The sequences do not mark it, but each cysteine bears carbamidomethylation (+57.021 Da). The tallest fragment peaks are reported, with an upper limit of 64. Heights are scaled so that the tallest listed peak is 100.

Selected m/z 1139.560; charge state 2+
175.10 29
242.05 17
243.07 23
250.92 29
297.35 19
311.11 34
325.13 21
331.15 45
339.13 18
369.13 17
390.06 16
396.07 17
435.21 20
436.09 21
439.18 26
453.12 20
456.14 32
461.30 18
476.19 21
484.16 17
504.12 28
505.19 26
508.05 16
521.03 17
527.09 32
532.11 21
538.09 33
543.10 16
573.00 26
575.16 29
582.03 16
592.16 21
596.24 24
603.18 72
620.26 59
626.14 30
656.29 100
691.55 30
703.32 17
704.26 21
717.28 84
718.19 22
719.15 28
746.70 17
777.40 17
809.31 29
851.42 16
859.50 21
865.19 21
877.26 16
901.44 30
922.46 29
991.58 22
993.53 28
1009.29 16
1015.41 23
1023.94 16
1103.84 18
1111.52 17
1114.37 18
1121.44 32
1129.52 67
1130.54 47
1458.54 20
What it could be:
1. MFAGNVVTGSGGAGGGGPSPGQFLR [90%]
Modified residues: none; Elemental formula: C98H152N30O31S; Calculated mass: 2277.0960 Da; Backbone bonds with an ion: 9 of 24; Neutral mass: 2277.105 Da; Order not fixed by the main ion series: M1-N5, V6-T8, S10-A13, P18-S19, P20-Q22, F23-L24
Assignments:
175.10 29 y1
242.05 17 ?
243.07 23 ?
250.92 29 ?
297.35 19 ?
311.11 34 ?
325.13 21 ?
331.15 45 ?
339.13 18 ?
369.13 17 ?
390.06 16 ?
396.07 17 ?
435.21 20 y3
436.09 21 ?
439.18 26 ?
453.12 20 ?
456.14 32 ?
461.30 18 ?
476.19 21 ?
484.16 17 ?
504.12 28 b5-NH3
505.19 26 ?
508.05 16 ?
521.03 17 b5
527.09 32 ?
532.11 21 ?
538.09 33 ?
543.10 16 ?
573.00 26 ?
575.16 29 ?
582.03 16 ?
592.16 21 ?
596.24 24 ?
603.18 72 b6-NH3
620.26 59 y5 or b6
626.14 30 ?
656.29 100 ?
691.55 30 ?
703.32 17 ?
704.26 21 ?
717.28 84 y6
718.19 22 y6 13C
719.15 28 ?
746.70 17 ?
777.40 17 ?
809.31 29 ?
851.42 16 ?
859.50 21 ?
865.19 21 ?
877.26 16 b9
901.44 30 y8
922.46 29 ?
991.58 22 ?
993.53 28 a11
1009.29 16 ?
1015.41 23 y10
1023.94 16 ?
1103.84 18 ?
1111.52 17 y12-H2O
1114.37 18 ?
1121.44 32 ?
1129.52 67 y12
1130.54 47 ?
1458.54 20 y17

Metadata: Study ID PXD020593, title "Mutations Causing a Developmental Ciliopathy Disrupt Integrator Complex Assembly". The study's record names Drosophila melanogaster and Homo sapiens. Recorded for this sample: strain: S2. Cleavage enzyme: trypsin. Data were collected on Orbitrap Fusion. Fragment m/z values are accurate only to about 0.5.